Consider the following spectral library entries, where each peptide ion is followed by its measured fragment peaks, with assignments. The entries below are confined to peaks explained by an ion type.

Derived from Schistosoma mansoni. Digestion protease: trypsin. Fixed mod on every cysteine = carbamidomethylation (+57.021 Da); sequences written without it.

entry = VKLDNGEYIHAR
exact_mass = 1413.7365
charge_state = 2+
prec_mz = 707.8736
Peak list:
102.055:10 "imm E"
110.071:27 "imm H"
136.076:18 "imm Y"
175.119:39 "y1"
228.171:20 "b2"
246.155:14 "y2"
323.244:7 "b3-H2O"
341.254:11 "b3"
366.188:14 "y3-NH3"
383.214:23 "y3"
496.298:11 "y4"
659.361:28 "y5"
845.424:35 "y7"
942.443:13 "y8-NH3"
959.466:60 "y8"
1057.474:9 "y9-NH3"
1074.495:78 "y9"
1170.558:7 "y10-NH3"
1187.577:100 "y10"
1315.679:26 "y11"
//
ID confidence: 99%

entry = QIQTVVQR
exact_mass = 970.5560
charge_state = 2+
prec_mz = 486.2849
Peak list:
72.081:59 "imm V"
84.045:43 "imm Q-NH3"
86.097:100 "imm L/I"
101.071:60 "a1"
175.119:66 "y1"
183.113:19 "int. TV-H2O"
201.123:43 "int. TV"
214.155:60 "a2"
224.139:24 "b2-H2O"
286.151:20 "y2-NH3"
303.177:23 "y2"
402.245:52 "y3"
501.316:33 "y4"
602.362:68 "y5"
713.400:30 "y6-NH3"
730.420:84 "y6"
//
ID confidence: 99%